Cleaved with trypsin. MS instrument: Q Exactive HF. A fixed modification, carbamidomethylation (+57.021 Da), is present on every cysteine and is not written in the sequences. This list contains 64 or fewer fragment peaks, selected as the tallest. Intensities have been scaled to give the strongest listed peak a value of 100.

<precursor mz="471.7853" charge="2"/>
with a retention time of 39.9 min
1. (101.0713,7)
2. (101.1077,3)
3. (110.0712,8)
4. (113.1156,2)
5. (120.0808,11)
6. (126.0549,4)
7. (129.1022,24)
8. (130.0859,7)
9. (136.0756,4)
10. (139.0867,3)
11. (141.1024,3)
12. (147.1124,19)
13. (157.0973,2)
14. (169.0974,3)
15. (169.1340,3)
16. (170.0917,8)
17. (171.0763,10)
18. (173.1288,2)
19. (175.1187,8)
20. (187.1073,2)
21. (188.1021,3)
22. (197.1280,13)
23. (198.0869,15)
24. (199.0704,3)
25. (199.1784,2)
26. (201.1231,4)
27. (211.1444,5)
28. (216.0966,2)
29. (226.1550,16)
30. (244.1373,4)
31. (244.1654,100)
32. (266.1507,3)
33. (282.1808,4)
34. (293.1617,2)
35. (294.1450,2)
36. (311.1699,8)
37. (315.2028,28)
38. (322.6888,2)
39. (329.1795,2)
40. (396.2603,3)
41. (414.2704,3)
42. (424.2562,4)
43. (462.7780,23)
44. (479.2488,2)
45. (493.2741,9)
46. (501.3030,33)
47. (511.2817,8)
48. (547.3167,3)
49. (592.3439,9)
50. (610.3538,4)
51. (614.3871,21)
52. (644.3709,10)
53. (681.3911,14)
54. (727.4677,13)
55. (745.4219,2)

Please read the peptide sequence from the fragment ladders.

The precursor appears at m/z 471.7853 with charge 2+; its neutral mass is 941.556 Da.

Here is the y series, read from the C-terminus and starting from water plus a proton (19.018):
y1 147.1124: +128.0946 = K
y2 244.1654: +97.0530 = P
y3 315.2028: +71.0374 = A
y4 414.2704: +99.0676 = V
y5 501.3030: +87.0326 = S
y6 614.3871: +113.0841 = L/I
y7 727.4677: +113.0806 = L/I
From the last y ion to the whole peptide (MH+): 215.10 = a mass that would fit N + T, or Q + S

For the b series, read from the N-terminus and start from a proton (1.007):
b2 216.0966: +215.0893 = a mass that would fit N + T, or Q + S
b3 329.1795: +113.0829 = L/I

So far the sequence reads [215.0893 Da]LLSVAPK, with masses in place of the unread parts. L = Leu or Ile.

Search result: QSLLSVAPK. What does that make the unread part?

Gap 215.0893 -> QS (215.091)
Total: 941.555 Da calculated, 941.556 Da from the precursor.

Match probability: 0.99
Peak annotations:
101.0713	a1
101.1077	immonium K
129.1022	y1-H2O
130.0859	y1-NH3
141.1024	internal AP-CO
147.1124	y1
169.0974	internal AP
173.1288	internal SL-CO
187.1073	internal SV
188.1021	a2
198.0869	b2-H2O
199.0704	b2-NH3
201.1231	internal SL
216.0966	b2
226.1550	y2-H2O
244.1654	y2
311.1699	b3-H2O
315.2028	y3
329.1795	b3
396.2603	y4-H2O
414.2704	y4
424.2562	b4-H2O
462.7780	p-H2O++
501.3030	y5
511.2817	b5-H2O
610.3538	b6-H2O
614.3871	y6
681.3911	b7-H2O
727.4677	y7